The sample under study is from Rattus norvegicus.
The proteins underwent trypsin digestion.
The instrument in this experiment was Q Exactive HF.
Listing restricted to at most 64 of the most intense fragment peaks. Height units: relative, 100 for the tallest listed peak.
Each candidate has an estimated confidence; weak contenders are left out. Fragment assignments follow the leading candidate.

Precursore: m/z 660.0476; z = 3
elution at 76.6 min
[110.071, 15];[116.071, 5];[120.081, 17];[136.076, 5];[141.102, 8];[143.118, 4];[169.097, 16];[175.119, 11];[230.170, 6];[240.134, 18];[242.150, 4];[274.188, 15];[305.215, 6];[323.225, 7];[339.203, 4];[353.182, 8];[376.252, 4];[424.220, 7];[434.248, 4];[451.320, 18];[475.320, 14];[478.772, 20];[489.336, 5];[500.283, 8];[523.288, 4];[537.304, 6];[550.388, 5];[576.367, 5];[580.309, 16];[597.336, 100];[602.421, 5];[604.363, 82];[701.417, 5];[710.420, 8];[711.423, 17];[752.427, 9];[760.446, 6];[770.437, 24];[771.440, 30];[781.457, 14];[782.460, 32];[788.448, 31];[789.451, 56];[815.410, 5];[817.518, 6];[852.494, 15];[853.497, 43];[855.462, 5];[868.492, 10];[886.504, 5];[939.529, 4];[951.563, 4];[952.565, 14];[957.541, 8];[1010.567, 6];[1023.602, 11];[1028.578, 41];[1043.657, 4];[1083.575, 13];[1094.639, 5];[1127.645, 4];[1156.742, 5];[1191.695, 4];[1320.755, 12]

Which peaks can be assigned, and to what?
m/z 175.119: y1+ +R
m/z 274.188: y2+ +V
m/z 500.283: y4+ +PE
m/z 597.336: y5+ +P
m/z 710.420: y6+ +L
m/z 781.457: y7+ +A
m/z 852.494: y8+ +A
m/z 951.563: y9+ +V
m/z 475.320: b2+ +[TMTpro]-GL
m/z 604.363: b3+ +E
m/z 701.417: b4+ +P
m/z 788.448: b5+ +S
m/z 580.309: y5-NH3+
m/z 770.437: b5-H2O+
m/z 576.367: a3+
m/z 240.134: internal PAA
m/z 242.150: internal AAV
m/z 339.203: internal PAAV
m/z 353.182: internal PSPA
m/z 424.220: internal PSPAA
m/z 523.288: internal PSPAAV
m/z 305.215: whole tag

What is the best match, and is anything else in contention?
1. [TMTpro]-GLEPSPAAVAALPPEVR | high, 99%

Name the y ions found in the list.
y1, y2, y4, y5, y6, y7, y8 and y9.

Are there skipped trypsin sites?
Count: 0.

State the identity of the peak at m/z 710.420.
Peak at m/z 710.420, assigned y6+: the last 6 residues (LPPEVR), charge 1+.